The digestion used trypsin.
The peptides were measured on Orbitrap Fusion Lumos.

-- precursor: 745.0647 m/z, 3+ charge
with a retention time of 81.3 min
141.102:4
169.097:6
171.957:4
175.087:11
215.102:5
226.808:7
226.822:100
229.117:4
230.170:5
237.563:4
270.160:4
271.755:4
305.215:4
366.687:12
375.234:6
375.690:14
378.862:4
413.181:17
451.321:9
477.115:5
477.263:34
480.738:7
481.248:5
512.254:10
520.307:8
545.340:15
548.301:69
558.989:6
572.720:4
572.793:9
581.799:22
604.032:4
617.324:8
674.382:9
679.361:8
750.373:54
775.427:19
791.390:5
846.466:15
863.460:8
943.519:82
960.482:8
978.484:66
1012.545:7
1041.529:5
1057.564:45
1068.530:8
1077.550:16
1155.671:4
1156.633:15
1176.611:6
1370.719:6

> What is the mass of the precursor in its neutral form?
From (m/z − 1.00728) × 3 we get 2232.172 Da.

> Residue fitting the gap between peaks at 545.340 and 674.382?
The distance between the peaks is 129.042, which fits the residue mass of glutamate (E), 129.043.

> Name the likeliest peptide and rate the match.
1) [+304.2071]-GDAW[+15.9949]IDVVNPATEAVISR | strong

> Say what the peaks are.
375.234 = y3; 545.340 = y5; 674.382 = y6; 775.427 = y7; 846.466 = y8; 943.519 = y9; 1057.564 = y10; 1156.633 = y11; 1370.719 = y13; 477.263 = b2; 548.301 = b3; 750.373 = b4; 863.460 = b5; 978.484 = b6; 1077.550 = b7; 1176.611 = b8; 960.482 = b6-H2O; 520.307 = a3; 141.102 = int(PA-CO); 169.097 = int(PA); 215.102 = int(DV); 229.117 = int(ID); 305.215 = whole tag